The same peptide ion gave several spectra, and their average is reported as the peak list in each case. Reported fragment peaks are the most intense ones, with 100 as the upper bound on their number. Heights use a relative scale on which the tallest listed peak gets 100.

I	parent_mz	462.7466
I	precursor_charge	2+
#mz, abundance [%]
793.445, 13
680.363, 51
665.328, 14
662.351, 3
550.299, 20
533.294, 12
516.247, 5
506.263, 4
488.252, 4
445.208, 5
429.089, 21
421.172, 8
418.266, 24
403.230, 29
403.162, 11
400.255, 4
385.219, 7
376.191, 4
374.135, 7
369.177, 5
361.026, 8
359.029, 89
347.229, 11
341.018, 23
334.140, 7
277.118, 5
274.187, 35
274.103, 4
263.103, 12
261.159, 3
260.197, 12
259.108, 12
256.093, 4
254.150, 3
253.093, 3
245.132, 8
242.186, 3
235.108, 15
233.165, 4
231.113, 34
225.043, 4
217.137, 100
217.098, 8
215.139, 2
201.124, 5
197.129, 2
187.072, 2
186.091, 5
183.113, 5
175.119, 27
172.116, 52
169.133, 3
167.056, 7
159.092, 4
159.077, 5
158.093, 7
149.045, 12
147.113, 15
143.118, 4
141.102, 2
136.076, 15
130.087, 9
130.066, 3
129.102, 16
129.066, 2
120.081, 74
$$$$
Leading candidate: MIFDASLK (prob. 0.99)
Modifications: none
Molecular formula: C42H69N9O12S
Monoisotopic mass: 923.4786 Da
Annotation: 120.081 -> imm. F; 129.102 -> y1-H2O; 130.087 -> y1-NH3; 147.113 -> y1; 201.124 -> y4-NH3++; 217.137 -> a2; 242.186 -> y2-H2O; 245.132 -> b2; 256.093 -> DAS-H2O internal; 260.197 -> y2; 274.103 -> DAS internal; 334.140 -> FDA internal; 347.229 -> y3; 376.191 -> IFD internal; 400.255 -> y4-H2O; 418.266 -> y4; 421.172 -> FDAS internal; 533.294 -> y5; 662.351 -> y6-H2O; 680.363 -> y6; 793.445 -> y7

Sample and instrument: The material is from Escherichia coli. MS2 fragmentation method: HCD.